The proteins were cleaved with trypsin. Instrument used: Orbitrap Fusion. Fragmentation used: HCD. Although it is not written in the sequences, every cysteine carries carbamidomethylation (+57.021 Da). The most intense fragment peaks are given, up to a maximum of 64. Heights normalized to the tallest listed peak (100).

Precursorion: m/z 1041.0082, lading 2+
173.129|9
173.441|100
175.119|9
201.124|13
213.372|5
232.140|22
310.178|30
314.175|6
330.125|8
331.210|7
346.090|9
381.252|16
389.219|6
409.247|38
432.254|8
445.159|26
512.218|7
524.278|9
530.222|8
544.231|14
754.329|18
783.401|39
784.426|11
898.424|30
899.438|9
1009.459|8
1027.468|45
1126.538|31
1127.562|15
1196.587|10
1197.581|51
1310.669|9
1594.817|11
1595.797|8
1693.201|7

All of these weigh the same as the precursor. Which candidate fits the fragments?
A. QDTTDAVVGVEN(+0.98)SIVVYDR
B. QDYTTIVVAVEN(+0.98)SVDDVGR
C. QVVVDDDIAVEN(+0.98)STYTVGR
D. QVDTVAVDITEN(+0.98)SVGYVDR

Select C (QVVVDDDIAVEN(+0.98)STYTVGR).

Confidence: very strong, 99%
Peak assignments:
* 173.129 = internal TV-CO
* 175.119 = y1
* 201.124 = internal TV
* 232.140 = y2
* 310.178 = b3-NH3
* 331.210 = y3
* 346.090 = internal DDD
* 409.247 = b4-NH3
* 432.254 = y4
* 445.159 = internal VDDD
* 524.278 = b5-NH3
* 754.329 = b7-NH3
* 783.401 = y7
* 898.424 = y8
* 1009.459 = y9-H2O
* 1027.468 = y9
* 1126.538 = y10
* 1197.581 = y11
* 1310.669 = y12